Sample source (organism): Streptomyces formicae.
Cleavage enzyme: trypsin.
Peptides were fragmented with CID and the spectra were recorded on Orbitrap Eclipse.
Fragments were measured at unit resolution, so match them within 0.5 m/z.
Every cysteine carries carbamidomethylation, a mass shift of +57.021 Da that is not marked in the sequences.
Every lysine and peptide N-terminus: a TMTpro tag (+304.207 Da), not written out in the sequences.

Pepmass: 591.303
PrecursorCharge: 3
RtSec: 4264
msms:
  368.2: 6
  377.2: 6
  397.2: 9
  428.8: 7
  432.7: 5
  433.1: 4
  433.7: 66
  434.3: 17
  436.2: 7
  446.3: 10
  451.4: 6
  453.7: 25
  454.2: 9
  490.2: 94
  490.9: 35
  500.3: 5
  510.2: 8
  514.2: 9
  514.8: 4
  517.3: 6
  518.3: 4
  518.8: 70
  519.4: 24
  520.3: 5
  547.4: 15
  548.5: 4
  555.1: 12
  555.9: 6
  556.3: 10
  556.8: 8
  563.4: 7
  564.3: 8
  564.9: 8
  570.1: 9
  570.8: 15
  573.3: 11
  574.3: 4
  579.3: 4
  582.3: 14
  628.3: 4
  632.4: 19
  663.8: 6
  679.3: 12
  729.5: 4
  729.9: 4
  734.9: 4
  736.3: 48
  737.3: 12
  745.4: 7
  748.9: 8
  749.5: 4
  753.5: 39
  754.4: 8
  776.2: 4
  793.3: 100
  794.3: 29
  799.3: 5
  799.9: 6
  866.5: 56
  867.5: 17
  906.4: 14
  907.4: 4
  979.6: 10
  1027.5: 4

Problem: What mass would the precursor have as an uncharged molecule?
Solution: Take the m/z, subtract 1.00728, multiply what remains by 3, and you get 1770.887 Da.

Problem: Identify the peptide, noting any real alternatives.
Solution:
1. EATFLIGGDQCTR (99%)

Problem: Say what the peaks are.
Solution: y7 = 793.3, b6(2+) = 490.2, b7(2+) = 518.8, b5(2+) = 433.7, b5 = 866.5, y6 = 736.3, b4 = 753.5, y7 13C = 794.3, y8(2+) = 453.7, b5 13C = 867.5, b1 = 434.3, b8(2+) = 547.4, y8 = 906.4, y6 13C = 737.3, y5 = 679.3, b6 = 979.6, y7(2+) = 397.2, b11(2+) = 748.9, y9(2+) = 510.2, y4 = 564.3, b4 13C = 754.4, y3 = 436.2, y8 13C = 907.4

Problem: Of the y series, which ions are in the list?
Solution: y3, y4, y5, y6, y7, y8 and y9.

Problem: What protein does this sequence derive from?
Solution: Lipoyl synthase (lipA, A0ABY3WSX5), residues 72 to 84.